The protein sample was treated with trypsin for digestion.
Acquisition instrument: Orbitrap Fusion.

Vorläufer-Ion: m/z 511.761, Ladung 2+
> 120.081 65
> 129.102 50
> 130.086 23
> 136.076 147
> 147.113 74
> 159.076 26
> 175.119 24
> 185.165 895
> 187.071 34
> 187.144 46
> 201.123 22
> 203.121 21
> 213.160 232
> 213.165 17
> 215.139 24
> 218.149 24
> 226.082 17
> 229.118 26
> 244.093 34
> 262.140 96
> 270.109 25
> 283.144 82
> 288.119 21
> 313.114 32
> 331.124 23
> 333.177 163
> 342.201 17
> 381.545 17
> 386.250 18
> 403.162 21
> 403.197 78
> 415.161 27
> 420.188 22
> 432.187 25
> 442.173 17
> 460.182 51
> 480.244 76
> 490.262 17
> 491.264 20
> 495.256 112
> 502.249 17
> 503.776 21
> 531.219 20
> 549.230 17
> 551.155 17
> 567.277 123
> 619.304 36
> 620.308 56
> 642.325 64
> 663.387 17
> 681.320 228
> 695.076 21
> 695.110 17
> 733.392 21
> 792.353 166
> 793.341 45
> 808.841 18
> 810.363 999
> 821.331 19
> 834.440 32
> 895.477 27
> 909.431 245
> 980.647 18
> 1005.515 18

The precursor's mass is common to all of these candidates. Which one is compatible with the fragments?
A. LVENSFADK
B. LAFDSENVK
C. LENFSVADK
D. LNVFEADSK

Result: A, LVENSFADK. Per candidate, the matched b and y ions number 10 for A, 2 for B, 4 for C and 2 for D.

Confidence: 99%
Fragment assignments:
147.113  y1
262.140  y2
333.177  y3
480.244  y4
567.277  y5
681.320  y6
810.363  y7
909.431  y8
213.160  b2
342.201  b3
129.102  y1-H2O
130.086  y1-NH3
792.353  y7-H2O
793.341  y7-NH3
185.165  a2
159.076  AD-CO internal
187.071  AD internal
201.123  VE-CO internal
226.082  EN-H2O internal
229.118  VE internal
244.093  EN internal
313.114  ENS-H2O internal
331.124  ENS internal
420.188  NSFA internal
120.081  imm F